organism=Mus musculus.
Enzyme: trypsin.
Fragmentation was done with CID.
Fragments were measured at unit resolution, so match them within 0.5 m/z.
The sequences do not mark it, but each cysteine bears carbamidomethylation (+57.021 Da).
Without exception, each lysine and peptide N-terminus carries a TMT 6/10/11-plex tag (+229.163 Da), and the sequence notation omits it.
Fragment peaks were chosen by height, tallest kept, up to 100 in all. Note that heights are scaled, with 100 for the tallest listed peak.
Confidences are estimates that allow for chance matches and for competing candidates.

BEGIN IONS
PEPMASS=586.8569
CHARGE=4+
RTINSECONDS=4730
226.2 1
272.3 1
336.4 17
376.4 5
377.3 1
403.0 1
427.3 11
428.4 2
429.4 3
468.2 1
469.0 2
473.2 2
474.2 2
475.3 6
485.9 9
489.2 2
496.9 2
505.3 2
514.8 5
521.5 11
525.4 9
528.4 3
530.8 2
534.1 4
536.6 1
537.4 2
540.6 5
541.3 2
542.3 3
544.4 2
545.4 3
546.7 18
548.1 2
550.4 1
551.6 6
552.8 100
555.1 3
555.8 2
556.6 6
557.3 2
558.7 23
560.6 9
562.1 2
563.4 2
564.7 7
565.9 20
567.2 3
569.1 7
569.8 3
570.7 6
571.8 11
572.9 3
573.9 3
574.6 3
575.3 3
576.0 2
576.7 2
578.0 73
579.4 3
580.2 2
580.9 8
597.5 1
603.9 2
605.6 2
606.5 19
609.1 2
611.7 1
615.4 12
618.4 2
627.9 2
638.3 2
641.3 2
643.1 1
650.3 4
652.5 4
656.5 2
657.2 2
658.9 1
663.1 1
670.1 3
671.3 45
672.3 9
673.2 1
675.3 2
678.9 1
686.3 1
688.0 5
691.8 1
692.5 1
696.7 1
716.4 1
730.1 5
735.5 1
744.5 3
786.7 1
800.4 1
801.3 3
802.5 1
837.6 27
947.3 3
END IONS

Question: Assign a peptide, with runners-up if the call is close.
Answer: EEQQLLASTSKPVVK (0.99)

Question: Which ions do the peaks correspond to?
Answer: {"376.4": "y1", "475.3": "y2", "671.3": "y4", "336.4": "y4^2", "558.7": "y6^2", "609.1": "y7^2", "652.5": "y8^2", "688.0": "y9^2", "485.9": "b6^2", "521.5": "b7^2", "615.4": "b9^2", "837.6": "b11^2", "606.5": "b9-H2O^2", "377.3": "y1 M+1", "672.3": "y4 M+1"}

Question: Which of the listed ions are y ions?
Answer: y1, y2, y4, y6, y7, y8 and y9.

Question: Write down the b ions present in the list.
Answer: b6, b7, b9 and b11.

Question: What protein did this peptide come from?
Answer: BTB/POZ domain-containing adapter for CUL3-mediated RhoA degradation protein 1 (Kctd13, Q8BGV7), residues 158 to 172.

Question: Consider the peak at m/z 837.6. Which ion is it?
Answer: You are looking at b11^2 at m/z 837.6, which corresponds to the first 11 residues (EEQQLLASTSK), charge 2+.